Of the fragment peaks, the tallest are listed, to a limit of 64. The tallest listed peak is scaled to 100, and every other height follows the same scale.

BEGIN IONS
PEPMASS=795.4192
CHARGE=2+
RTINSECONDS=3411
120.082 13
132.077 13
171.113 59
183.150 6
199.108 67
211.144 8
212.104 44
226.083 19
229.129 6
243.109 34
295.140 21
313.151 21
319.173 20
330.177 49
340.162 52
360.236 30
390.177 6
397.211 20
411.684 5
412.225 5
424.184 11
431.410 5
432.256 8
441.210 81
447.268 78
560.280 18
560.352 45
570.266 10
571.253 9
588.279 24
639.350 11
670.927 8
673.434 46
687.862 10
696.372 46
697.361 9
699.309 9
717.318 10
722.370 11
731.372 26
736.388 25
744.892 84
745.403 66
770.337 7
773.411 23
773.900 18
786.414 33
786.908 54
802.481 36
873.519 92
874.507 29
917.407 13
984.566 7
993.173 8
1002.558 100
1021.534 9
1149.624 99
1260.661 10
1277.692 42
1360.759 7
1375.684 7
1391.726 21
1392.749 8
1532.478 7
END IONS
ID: TPNQFEAELLSGRK
Estimated confidence: 0.99
Modifications: none
Molecular formula: C69H112N20O23
Matched intensity: 78%
Backbone bonds with an ion: 12 of 13
Source protein: Pyridoxal kinase (PDXK, O00764)
Residues: 148-161
Taxon: Homo sapiens
Annotation: {"imm F": 120.082, "a2": 171.113, "b2": 199.108, "PN internal": 212.104, "NQ internal": 243.109, "b3-H2O": 295.140, "b3": 313.151, "PNQ internal": 340.162, "y3": 360.236, "NQF internal": 390.177, "b4-NH3": 424.184, "b4": 441.210, "y4": 447.268, "a5": 560.280, "y5": 560.352, "b5-H2O": 570.266, "b5-NH3": 571.253, "b5": 588.279, "y11^2": 639.350, "y6": 673.434, "y12-NH3^2": 687.862, "y12^2": 696.372, "b6-H2O": 699.309, "b6": 717.318, "b13^2": 722.370, "y13-NH3^2": 736.388, "y13^2": 744.892, "b7-H2O": 770.337, "parent-H2O^2": 786.414, "parent-NH3^2": 786.908, "y7": 802.481, "y8": 873.519, "b8": 917.407, "y9": 1002.558, "y10": 1149.624, "y11-NH3": 1260.661, "y11": 1277.692, "y12": 1391.726}

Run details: Sample from Homo sapiens. These are HCD spectra.